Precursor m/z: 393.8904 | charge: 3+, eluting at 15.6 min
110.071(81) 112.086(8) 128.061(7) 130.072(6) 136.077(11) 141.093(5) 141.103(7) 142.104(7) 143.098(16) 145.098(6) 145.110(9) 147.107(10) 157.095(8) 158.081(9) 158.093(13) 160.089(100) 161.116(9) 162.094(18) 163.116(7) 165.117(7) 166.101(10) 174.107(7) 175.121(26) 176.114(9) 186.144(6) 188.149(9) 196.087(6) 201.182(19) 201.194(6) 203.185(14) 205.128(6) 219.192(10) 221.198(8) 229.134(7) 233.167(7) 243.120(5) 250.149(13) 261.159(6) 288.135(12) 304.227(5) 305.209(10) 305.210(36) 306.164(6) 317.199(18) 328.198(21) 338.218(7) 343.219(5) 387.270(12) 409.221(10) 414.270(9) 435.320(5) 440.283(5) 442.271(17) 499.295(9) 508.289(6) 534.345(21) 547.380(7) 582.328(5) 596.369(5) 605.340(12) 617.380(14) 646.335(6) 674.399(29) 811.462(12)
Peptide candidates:
- [+304.2054]-HGM[+15.9949]FLVR 98%
Formula: C46[13C]7H86N15[15N]O12S; Precursor error: -3.7 ppm; Explained intensity: 32%; Backbone bonds with an ion: 5 of 6; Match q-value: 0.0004; Order not shown by the fragments: L5-V6
Peak identities: [(175.121, "y1"), (387.270, "y3"), (534.345, "y4"), (442.271, "b1"), (499.295, "b2"), (250.149, "b2(2+)"), (646.335, "b3"), (158.093, "y1-17"), (617.380, "y5-64"), (674.399, "y6-64"), (582.328, "b3-64"), (414.270, "a1"), (110.071, "Imm-H"), (112.086, "Imm-R-17")]

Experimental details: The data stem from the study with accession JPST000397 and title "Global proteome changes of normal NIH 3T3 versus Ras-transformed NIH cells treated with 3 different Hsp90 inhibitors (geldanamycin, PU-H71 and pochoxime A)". The sample originates from Mus musculus. Recorded for this sample: material: cultured fibroblast cells; time: 24 h treatment; medium: DMEM with 10% fetal bovine serum; mixed in run: normal NIH-3T3 and Ras-transformed NIH-3T3 cells treated with vehicle (DMSO), geldanamycin, PU-H71 or pochoxime A. Digested with trypsin. Data were collected on TripleTOF 5600.